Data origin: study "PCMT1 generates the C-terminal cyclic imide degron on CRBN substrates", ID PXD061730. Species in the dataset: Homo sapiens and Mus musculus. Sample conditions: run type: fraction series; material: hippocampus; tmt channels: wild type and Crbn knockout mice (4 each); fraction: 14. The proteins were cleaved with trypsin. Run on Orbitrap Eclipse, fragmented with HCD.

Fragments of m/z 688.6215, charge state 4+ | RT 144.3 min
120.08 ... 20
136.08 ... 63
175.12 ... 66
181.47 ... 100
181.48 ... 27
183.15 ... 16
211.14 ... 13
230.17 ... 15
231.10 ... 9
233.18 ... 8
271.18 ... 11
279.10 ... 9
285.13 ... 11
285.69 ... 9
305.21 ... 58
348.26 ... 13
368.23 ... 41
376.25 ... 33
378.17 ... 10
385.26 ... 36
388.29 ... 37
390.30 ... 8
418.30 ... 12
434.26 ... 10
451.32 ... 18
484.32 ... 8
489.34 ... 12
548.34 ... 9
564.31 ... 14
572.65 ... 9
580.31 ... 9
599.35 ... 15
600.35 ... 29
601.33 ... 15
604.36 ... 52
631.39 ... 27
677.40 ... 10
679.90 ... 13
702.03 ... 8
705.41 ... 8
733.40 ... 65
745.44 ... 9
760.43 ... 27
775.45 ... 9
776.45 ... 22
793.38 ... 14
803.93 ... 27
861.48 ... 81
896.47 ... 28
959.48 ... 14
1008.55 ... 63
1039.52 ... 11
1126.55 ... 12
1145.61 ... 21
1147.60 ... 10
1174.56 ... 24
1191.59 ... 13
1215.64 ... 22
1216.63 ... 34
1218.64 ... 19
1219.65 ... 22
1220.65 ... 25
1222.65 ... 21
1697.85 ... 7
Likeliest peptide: [TMTpro]-ALDEYYDK[TMTpro]HFTEFVPLR [high, 99%]
Elemental formula: C117[13C]14H193N25[15N]4O35
Precursor mass error: +0.1 ppm
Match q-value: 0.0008
Measured neutral mass: 2750.457 Da
Order not fixed by the main ion series: Y6-D7, P15-L16
Annotation: Imm-F = 120.08; Imm-Y = 136.08; y1 = 175.12; int. PL-CO = 183.15; int. PL = 211.14; int. TE = 231.10; y2-NH3 = 271.18; int. YD = 279.10; int. HF = 285.13; tag ion = 305.21; a1 = 348.26; y3-NH3 = 368.23; b1 = 376.25; int. FTE = 378.17; y3 = 385.26; y4 = 484.32; b2 = 489.34; int. DK[TMTpro] = 548.34; b3 = 604.36; y5 = 631.39; a4 = 705.41; b4 = 733.40; y6 = 760.43; b8 2+ = 803.93; y7 = 861.48; b5 = 896.47; y8 = 1008.55; y9 = 1145.61; b7 = 1174.56